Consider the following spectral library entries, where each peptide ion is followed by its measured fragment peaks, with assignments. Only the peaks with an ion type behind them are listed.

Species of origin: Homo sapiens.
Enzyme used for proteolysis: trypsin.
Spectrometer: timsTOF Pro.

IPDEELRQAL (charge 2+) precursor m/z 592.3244
973.496:100 y8
956.470:4 y8-NH3
955.486:5 y8-H2O
858.469:36 y7
729.427:8 y6
600.389:7 y5
427.231:6 b7^2+
326.173:68 b3
Estimated probability: 99%

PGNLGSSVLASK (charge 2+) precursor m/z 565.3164
1032.566:39 y11
975.549:22 y10
861.505:33 y9
825.446:12 b9
748.420:100 y8
730.410:14 y8-H2O
712.363:14 b8
695.347:15 b8-NH3
694.354:13 b8-H2O
691.404:24 y7
613.293:12 b7
604.368:9 y6
556.809:20 prec-NH3^2+
418.268:18 y4
382.210:11 b4
354.215:19 a4
305.183:19 y3
269.125:39 b3
234.148:9 y2
Estimated probability: 99%

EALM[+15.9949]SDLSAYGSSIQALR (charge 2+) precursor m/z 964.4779
1467.731:20 y14
1265.678:32 y12
1152.600:95 y11
1065.568:64 y10
994.527:71 y9
955.961:10 prec-NH3^2+
934.411:13 b9
932.481:16 prec-CH4SO^2+
864.439:12 y16^2+
863.392:12 b8
845.368:19 b8-H2O
831.471:100 y8
807.900:10 y15^2+
776.351:29 b7
774.444:21 y7
758.336:20 b7-H2O
748.351:9 a7
687.417:32 y6
663.265:45 b6
645.254:46 b6-H2O
530.229:11 b5-H2O
487.301:26 y4
461.209:34 b4
443.192:23 b4-H2O
359.241:20 y3
Estimated probability: 99%

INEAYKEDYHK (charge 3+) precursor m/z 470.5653
1053.491:89 y8
982.454:40 y7
964.446:31 y7-H2O
819.397:80 y6
691.306:100 y5
673.294:96 y5-H2O
649.299:98 y10^2+ iso1
648.799:96 y10^2+
582.775:44 y9-H2O^2+
562.265:62 y4
491.734:45 y7^2+
447.239:78 y3
315.132:98 internal-NEA
284.172:33 y2
Estimated probability: 99%